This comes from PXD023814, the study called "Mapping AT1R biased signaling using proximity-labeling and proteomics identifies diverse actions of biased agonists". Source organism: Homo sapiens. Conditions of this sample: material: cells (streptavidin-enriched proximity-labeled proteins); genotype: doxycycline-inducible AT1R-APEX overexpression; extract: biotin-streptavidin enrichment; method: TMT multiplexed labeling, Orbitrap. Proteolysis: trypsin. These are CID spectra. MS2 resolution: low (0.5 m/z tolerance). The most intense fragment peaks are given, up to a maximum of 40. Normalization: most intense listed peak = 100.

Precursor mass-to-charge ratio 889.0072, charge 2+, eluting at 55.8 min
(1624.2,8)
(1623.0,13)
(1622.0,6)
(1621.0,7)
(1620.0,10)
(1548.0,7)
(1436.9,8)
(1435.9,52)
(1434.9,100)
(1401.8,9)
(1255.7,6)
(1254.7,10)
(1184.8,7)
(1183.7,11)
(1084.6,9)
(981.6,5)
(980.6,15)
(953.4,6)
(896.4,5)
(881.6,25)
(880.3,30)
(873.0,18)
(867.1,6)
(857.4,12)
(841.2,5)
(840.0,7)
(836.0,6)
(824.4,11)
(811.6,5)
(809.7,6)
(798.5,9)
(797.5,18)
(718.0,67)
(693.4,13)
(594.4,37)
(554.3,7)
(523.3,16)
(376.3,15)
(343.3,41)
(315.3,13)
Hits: {"(tmt)-LPGGNEVGMVAFK(tmt)": "99%"}
Molecular formula: C75[13C]8H135N17[15N]2O21S; Monoisotopic mass: 1776.0010 Da; Error: -0.6 ppm; Intensity explained: 80%; Backbone bonds with an ion: 9 of 12; Organism: Homo sapiens; Neutral mass: 1776.000 Da; Order taken from the database: P2-G4, N5-E6
Explained peaks: {"a1": 315.3, "b1": 343.3, "y1": 376.3, "y2": 523.3, "b4": 554.3, "y3": 594.4, "y4": 693.4, "y12(2+)": 718.0, "b6": 797.5, "b6 iso1": 798.5, "y5": 824.4, "p-H2O(2+)": 880.3, "y6": 881.6, "y7": 980.6, "y7 iso1": 981.6, "b9": 1084.6, "b10": 1183.7, "b10 iso1": 1184.8, "b11": 1254.7, "b11 iso1": 1255.7, "b12": 1401.8, "y12": 1434.9, "y12 iso1": 1435.9}